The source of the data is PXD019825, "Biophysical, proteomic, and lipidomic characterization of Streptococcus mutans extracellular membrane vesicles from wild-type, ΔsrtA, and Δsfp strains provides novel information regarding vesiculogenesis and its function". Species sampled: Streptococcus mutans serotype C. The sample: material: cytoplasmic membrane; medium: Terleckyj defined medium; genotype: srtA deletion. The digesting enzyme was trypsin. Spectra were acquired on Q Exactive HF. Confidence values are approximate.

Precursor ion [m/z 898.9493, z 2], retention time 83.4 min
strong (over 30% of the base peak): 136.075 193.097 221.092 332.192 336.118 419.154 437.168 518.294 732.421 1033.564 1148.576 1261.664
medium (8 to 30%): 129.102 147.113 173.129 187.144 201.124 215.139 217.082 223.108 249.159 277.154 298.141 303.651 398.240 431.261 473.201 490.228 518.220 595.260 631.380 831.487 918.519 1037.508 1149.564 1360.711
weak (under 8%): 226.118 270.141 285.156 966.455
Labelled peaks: 147.113 y1 +K | 332.192 y3 +GQ | 431.261 y4 +V | 518.294 y5 +S | 631.380 y6 +L | 732.421 y7 +T | 831.487 y8 +V | 918.519 y9 +S | 1033.564 y10 +D | 1148.576 y11 +D | 1261.664 y12 +L | 1360.711 y13 +V | 221.092 b2 +GY | 336.118 b3 +D | 437.168 b4 +T | 129.102 y1-H2O | 419.154 b4-H2O | 518.220 b5-H2O | 193.097 a2 | 173.129 int TV-CO | 187.144 int TL-CO | 201.124 int TV | 215.139 int TL | 217.082 int DT | 285.156 int VGQ | 136.075 imm Y
Shortlist:
1. GYDTVLDDSVTLSVGQK, probability 99%
Modified residues: none | Calculated mass: 1795.8840 Da | Share of listed intensity explained: 84% | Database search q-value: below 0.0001